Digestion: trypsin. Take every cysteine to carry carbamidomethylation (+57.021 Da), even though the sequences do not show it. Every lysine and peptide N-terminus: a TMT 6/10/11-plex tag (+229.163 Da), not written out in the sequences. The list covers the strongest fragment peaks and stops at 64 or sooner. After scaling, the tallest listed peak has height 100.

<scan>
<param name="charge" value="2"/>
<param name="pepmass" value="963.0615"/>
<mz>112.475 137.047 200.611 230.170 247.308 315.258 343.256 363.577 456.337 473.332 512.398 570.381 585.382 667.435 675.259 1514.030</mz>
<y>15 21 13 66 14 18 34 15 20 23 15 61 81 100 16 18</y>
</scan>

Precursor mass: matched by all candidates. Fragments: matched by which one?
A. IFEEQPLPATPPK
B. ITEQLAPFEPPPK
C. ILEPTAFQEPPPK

ILEPTAFQEPPPK, candidate C.

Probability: 0.99
Fragment annotation: 230.170 cleaved tag, 315.258 a1, 343.256 b1, 456.337 b2, 473.332 y2, 570.381 y3, 585.382 b3, 667.435 y4